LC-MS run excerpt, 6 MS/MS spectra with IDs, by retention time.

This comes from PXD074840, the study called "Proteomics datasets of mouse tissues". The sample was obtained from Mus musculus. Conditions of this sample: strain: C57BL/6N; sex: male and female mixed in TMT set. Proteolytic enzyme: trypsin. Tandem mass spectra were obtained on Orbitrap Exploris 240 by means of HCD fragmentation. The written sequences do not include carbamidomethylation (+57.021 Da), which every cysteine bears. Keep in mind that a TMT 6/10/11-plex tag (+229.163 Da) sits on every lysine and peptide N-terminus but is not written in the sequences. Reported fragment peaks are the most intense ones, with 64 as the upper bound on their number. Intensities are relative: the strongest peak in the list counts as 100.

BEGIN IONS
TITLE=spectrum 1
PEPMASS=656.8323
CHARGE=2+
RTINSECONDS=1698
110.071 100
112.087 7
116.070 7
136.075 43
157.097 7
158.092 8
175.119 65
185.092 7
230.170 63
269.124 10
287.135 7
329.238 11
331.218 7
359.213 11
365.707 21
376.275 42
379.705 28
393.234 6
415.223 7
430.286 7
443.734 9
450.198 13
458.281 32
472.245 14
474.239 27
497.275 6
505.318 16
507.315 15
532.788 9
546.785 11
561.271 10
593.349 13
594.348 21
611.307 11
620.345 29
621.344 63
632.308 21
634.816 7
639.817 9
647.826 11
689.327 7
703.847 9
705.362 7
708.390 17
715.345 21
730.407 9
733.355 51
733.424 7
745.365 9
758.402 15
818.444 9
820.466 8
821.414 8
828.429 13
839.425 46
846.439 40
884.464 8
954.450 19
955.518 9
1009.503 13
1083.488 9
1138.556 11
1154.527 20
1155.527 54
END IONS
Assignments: {"112.087": "imm. R-NH3", "136.075": "imm. Y", "158.092": "y1-NH3", "175.119": "y1", "230.170": "intact tag", "287.135": "y2-NH3", "331.218": "a1", "359.213": "b1", "450.198": "y3-NH3", "474.239": "b2", "561.271": "b3", "632.308": "b4", "647.826": "precursor-H2O^2+", "705.362": "a5", "715.345": "b5-H2O", "733.355": "b5", "818.444": "a6", "821.414": "y7-H2O", "828.429": "b6-H2O", "839.425": "y7", "846.439": "b6", "954.450": "y8", "1009.503": "b7"}
Putative IDs:
1. EDSATLYER [99%]
Probably mixed in: VEYHAGGSTQNSMK, 3+, precursor 656.34. Ions: y1 376.275, b2 458.281, y2 507.315, y3 594.348, b3 621.344, y4 708.390, b4 758.402

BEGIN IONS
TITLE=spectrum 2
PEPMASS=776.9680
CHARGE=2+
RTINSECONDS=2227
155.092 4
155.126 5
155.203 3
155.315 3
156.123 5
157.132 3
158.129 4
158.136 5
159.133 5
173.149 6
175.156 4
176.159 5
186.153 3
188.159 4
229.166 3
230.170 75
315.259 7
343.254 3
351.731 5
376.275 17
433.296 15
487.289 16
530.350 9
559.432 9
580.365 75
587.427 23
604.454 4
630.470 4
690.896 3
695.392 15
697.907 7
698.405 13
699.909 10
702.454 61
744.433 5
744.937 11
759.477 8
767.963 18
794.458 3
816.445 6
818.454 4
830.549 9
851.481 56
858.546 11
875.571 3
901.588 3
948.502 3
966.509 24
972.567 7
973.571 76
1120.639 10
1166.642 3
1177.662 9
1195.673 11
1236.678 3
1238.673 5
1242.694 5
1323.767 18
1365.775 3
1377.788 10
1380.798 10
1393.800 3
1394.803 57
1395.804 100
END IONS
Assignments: {"230.170": "intact tag", "376.275": "y1", "433.296": "y2", "487.289": "b5^2+", "559.432": "a1", "580.365": "y3", "587.427": "b1", "695.392": "y4", "702.454": "b2", "759.477": "b3", "767.963": "precursor-H2O^2+", "794.458": "y5", "830.549": "a4", "851.481": "y6", "858.546": "b4", "948.502": "y7-H2O", "966.509": "y7", "973.571": "b5", "1120.639": "b6", "1177.662": "b7"}
Putative IDs:
1. KDGVDFGK [99%]

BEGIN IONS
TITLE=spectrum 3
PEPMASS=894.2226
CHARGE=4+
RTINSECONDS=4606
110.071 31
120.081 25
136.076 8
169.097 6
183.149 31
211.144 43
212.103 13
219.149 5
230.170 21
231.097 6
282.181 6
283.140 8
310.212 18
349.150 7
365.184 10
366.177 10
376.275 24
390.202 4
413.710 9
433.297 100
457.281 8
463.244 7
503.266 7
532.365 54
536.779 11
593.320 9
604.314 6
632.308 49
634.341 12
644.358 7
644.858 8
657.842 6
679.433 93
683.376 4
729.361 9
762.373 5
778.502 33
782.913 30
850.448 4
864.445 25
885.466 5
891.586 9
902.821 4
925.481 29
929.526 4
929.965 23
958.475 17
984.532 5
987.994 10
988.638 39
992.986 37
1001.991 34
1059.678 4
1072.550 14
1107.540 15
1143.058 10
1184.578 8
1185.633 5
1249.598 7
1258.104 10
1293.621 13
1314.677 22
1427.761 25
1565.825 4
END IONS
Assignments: {"110.071": "imm. H", "120.081": "imm. F", "136.076": "imm. Y", "169.097": "internal AP", "183.149": "internal PL-CO", "211.144": "internal PL", "212.103": "internal PN", "230.170": "intact tag", "231.097": "internal TE", "282.181": "internal APL", "283.140": "internal PNA", "310.212": "internal PLV", "376.275": "y1", "390.202": "internal FLE", "433.297": "y2", "457.281": "internal PVFL", "503.266": "b3", "532.365": "y3", "604.314": "a4", "632.308": "b4", "679.433": "y4", "683.376": "internal PPVFLE", "729.361": "b5", "778.502": "y5", "782.913": "b12^2+", "864.445": "b13^2+", "891.586": "y6", "925.481": "b7", "929.965": "b14^2+", "958.475": "b15^2+", "988.638": "y7", "992.986": "b16-H2O^2+", "1001.991": "b16^2+", "1059.678": "y8", "1072.550": "b8", "1107.540": "b18^2+", "1143.058": "b19^2+", "1184.578": "b20-H2O^2+", "1185.633": "b9", "1249.598": "b21-NH3^2+", "1258.104": "b21^2+", "1293.621": "b22^2+", "1314.677": "b10", "1427.761": "b11"}
Putative IDs:
1. GSEEPPVFLEIHYMGSPNATEAPLVFVGK [99%]

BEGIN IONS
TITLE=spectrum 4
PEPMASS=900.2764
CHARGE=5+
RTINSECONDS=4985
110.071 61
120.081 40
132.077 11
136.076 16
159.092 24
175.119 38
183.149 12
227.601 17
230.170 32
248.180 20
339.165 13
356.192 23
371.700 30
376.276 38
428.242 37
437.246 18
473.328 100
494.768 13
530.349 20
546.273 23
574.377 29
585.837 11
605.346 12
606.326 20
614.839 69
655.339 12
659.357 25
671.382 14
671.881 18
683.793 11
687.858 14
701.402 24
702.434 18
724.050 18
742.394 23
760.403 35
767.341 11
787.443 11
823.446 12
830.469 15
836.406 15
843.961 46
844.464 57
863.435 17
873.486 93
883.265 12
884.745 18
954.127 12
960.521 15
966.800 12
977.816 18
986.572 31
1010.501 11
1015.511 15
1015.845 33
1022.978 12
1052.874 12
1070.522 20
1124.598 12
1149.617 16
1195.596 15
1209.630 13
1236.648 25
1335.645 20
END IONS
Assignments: {"110.071": "imm. H", "230.170": "intact tag", "356.192": "internal LNQ", "376.276": "y1", "473.328": "y2", "546.273": "b3", "574.377": "y3", "659.357": "b4", "702.434": "y4", "742.394": "b5-H2O", "760.403": "b5", "873.486": "b6", "986.572": "b7", "1052.874": "y26^3+", "1149.617": "y8", "1236.648": "y9"}
Putative IDs:
1. DSNLTLLNQLLLGLQQDLHHNQDASLHSSCTVQTPK [90%]

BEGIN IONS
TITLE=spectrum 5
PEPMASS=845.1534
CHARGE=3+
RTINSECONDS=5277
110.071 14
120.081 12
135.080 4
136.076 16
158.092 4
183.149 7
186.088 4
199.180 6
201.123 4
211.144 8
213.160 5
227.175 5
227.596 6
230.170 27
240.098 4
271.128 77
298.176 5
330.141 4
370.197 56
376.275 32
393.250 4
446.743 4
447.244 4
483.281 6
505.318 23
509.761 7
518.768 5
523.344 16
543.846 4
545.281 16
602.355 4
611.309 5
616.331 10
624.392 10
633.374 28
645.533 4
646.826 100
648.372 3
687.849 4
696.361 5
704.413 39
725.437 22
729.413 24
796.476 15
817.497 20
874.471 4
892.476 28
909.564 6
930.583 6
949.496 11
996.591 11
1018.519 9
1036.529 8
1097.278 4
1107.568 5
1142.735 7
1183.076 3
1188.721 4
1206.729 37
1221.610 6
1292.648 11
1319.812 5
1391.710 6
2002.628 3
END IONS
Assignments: {"136.076": "imm. Y", "230.170": "intact tag", "330.141": "internal GSAN", "376.275": "y1", "505.318": "y2", "616.331": "b3", "633.374": "y3", "704.413": "y4", "729.413": "b4", "817.497": "y5", "874.471": "b5-H2O", "892.476": "b5", "930.583": "y6", "949.496": "b6", "1018.519": "b7-H2O", "1036.529": "b7", "1107.568": "b8", "1142.735": "y8", "1221.610": "b9", "1292.648": "b10", "1391.710": "b11"}
Putative IDs:
1. AWELYGSANAVVLLIAQEK [99%]

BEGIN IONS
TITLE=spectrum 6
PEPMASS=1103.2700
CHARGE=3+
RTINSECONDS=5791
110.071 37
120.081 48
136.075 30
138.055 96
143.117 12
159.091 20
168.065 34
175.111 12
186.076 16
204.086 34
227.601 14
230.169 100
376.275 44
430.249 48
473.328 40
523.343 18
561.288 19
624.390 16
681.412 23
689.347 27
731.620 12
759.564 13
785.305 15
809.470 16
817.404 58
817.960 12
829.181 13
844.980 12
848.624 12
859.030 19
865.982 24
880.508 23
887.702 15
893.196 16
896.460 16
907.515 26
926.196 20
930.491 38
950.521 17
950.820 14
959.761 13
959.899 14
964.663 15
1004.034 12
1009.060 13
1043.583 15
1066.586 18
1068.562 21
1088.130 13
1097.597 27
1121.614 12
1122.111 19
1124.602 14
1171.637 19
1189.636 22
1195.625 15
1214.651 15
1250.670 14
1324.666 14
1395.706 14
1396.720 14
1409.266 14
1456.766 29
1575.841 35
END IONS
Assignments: {"120.081": "imm. F", "159.091": "imm. W", "230.169": "intact tag", "376.275": "y1", "430.249": "b2", "523.343": "y2", "561.288": "b3", "624.390": "y3", "681.412": "y4", "689.347": "b4", "809.470": "y5", "817.404": "b5", "880.508": "y6", "907.515": "b12^2+", "930.491": "b6", "1043.583": "b7", "1066.586": "y7", "1097.597": "precursor-NH3^3+", "1121.614": "b16^2+", "1122.111": "b16^2+ iso1", "1124.602": "y16-NH3^2+", "1171.637": "b8", "1195.625": "y8", "1214.651": "b17^2+", "1324.666": "y9", "1395.706": "y10", "1396.720": "y10 iso1", "1456.766": "b11"}
Putative IDs:
1. AEMQQILQGLDKVAEEWAQGTFK [99%]